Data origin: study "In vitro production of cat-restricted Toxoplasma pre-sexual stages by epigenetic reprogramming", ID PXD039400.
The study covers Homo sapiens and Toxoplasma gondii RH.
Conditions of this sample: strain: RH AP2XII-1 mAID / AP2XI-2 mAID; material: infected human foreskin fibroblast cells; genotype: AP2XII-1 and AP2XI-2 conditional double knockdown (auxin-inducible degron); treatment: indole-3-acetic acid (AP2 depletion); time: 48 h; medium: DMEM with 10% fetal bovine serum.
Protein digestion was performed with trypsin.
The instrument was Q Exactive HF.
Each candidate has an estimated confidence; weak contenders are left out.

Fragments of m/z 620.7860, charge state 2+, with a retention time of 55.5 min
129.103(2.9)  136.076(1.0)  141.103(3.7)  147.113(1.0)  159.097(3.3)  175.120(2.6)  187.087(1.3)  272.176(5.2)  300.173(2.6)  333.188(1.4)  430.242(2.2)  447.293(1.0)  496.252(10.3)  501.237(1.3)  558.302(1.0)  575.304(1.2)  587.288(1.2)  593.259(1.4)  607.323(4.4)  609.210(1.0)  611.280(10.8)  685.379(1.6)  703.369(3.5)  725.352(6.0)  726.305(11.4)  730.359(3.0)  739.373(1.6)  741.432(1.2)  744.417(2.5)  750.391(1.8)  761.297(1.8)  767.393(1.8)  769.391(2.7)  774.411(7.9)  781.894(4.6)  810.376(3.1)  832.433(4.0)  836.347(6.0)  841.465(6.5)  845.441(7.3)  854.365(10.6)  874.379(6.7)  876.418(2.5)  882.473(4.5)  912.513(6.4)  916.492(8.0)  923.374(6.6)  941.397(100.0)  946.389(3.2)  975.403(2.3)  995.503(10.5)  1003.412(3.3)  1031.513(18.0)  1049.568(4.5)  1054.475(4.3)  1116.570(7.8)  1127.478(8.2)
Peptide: LWSQDDYASR [0.99]
Modified residues: none | Formula: C54H77N15O19 | Mass error: +4.4 ppm | Backbone bonds with an ion: 8 of 9 | Species: Toxoplasma gondii | Neutral mass: 1239.557 Da
Interpreted peaks:
136.076  imm(Y)
175.120  y1
272.176  a2
300.173  b2
333.188  y3
496.252  y4
611.280  y5
726.305  y6
836.347  y7-H2O
854.365  y7
941.397  y8
1127.478  y9